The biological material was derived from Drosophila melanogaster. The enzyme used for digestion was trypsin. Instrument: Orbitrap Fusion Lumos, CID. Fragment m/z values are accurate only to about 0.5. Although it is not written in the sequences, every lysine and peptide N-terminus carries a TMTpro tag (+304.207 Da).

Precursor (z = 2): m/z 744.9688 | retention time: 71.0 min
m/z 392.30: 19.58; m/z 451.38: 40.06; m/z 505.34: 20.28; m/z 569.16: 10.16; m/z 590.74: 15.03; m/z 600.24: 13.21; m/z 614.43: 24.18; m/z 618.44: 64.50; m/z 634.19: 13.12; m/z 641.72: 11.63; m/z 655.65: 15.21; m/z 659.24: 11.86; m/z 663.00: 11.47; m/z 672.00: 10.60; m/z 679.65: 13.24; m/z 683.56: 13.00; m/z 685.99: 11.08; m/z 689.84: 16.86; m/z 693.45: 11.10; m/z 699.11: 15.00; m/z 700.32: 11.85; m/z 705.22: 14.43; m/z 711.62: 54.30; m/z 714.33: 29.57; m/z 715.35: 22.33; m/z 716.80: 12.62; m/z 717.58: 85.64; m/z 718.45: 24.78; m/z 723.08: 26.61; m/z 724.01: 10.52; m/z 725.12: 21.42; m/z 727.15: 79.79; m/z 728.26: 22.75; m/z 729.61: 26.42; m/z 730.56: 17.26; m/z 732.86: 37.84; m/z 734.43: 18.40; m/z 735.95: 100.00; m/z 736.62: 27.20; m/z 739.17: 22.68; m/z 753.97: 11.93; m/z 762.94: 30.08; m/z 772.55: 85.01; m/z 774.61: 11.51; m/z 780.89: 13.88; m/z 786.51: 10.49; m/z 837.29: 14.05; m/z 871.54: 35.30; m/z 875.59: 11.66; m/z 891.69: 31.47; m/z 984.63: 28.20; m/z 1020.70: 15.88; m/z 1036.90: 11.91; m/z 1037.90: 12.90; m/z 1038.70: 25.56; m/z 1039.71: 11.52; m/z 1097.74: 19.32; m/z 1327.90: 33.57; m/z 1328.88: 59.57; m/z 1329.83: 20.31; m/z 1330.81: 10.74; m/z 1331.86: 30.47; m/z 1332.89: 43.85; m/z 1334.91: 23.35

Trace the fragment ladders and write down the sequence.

From precursor m/z 744.9688 and charge 2+, the neutral mass comes to 1487.923 Da.

y-ion ladder, read starting at the C-terminus, from H2O plus a proton (19.018):
y1 451.38: +432.36 = K(+304.21)
y2 614.43: +163.05 = Y
y4 772.55: +158.12 = tentatively A + S, or G + T, order unknown
y5 871.54: +98.99 = V
y6 984.63: +113.09 = L/I
y7 1097.74: +113.11 = L/I
Remainder from the last y ion to MH+: 391.19 = S with the terminal +304.21

b ladder as read from the N-terminus, with a proton (1.007) as the base:
b1 392.30: +391.29 = S with the terminal +304.21
b2 505.34: +113.04 = L/I
b3 618.44: +113.10 = L/I
b4 717.58: +99.14 = V
b5 774.61: +57.03 = G
b6 875.59: +100.98 = T
b7 1038.70: +163.11 = Y
From the last b ion to the whole peptide (MH+ - H2O): 432.22 = K(+304.21)

Assigned peptide SLLVGTYK, theoretical mass 1487.921 Da. Caveat: nothing in these steps tells L from I.

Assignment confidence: 0.99
Identified fragments: 451.38 (y1), 614.43 (y2), 772.55 (y4), 871.54 (y5), 984.63 (y6), 1097.74 (y7), 392.30 (b1), 505.34 (b2), 618.44 (b3), 717.58 (b4), 774.61 (b5), 875.59 (b6), 1038.70 (b7), 1020.70 (b7-H2O), 735.95 (prec-H2O^2+), 718.45 (b4 isotope), 1039.71 (b7 isotope)